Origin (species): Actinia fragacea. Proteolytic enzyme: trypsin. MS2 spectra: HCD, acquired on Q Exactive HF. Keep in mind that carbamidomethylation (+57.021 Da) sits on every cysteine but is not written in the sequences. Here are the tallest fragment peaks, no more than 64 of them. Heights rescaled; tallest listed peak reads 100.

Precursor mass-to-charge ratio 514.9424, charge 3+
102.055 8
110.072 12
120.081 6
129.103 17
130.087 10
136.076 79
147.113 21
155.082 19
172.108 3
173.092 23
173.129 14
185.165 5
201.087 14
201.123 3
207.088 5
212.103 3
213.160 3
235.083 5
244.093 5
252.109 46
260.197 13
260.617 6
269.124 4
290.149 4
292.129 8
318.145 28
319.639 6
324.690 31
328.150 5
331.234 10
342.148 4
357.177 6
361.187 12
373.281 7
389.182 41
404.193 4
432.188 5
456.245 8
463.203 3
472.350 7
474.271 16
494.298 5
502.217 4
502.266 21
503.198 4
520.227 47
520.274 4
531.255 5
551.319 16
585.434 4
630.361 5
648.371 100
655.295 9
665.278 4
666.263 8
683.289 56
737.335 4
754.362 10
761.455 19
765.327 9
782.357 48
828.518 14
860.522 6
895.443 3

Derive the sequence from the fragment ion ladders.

The 3+ precursor at m/z 514.9424 corresponds to a neutral mass of 1541.805 Da.

y-ion ladder, read starting at the C-terminus, from H2O plus a proton (19.018):
y1 147.113: +128.095 = K
y2 260.197: +113.084 = L/I
y3 331.234: +71.037 = A
y4 494.298: +163.064 = Y
y5 551.319: +57.021 = G
y6 648.371: +97.052 = P
y7 761.455: +113.084 = L/I
y8 860.522: +99.067 = V
Interval from the last y ion to the full peptide (MH+): 682.29 = a gap (residues unknown)

Series: b; read from: N-terminus; start: a proton (1.007):
b2 252.109: +251.102 = perhaps H + N (order unknown)
b4 463.203: +211.094 = perhaps N + P (order unknown)
b5 520.227: +57.024 = G
b6 683.289: +163.062 = Y
b7 782.357: +99.068 = V
b8 895.443: +113.086 = L/I

Partial sequence: [gap 251.102][gap 211.094]GYVLPGYALK. L is written for L/I.

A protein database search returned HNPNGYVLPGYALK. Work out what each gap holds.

HN weighs 251.102, for the gap of 251.102.
PN weighs 211.096, for the gap of 211.094.
Whole peptide: calculated 1541.799 Da, measured 1541.805.

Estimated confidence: confident, 99%
Annotation: 110.072 is imm. H | 129.103 is y1-H2O | 130.087 is y1-NH3 | 136.076 is imm. Y | 147.113 is y1 | 155.082 is int. PG | 185.165 is int. VL-CO | 212.103 is int. NP | 213.160 is int. VL | 235.083 is b2-NH3 | 252.109 is b2 | 260.197 is y2 | 260.617 is b5++ | 269.124 is int. PNG | 292.129 is int. GYA | 318.145 is int. PGY | 324.690 is y6++ | 331.234 is y3 | 342.148 is b6++ | 389.182 is int. PGYA | 432.188 is int. PNGY | 463.203 is b4 | 494.298 is y4 | 502.217 is b5-H2O | 502.266 is int. PGYAL | 503.198 is b5-NH3 | 520.227 is b5 | 531.255 is int. PNGYV | 551.319 is y5 | 648.371 is y6 | 655.295 is a6 | 665.278 is b6-H2O | 666.263 is b6-NH3 | 683.289 is b6 | 754.362 is a7 | 761.455 is y7 | 765.327 is b7-NH3 | 782.357 is b7 | 860.522 is y8 | 895.443 is b8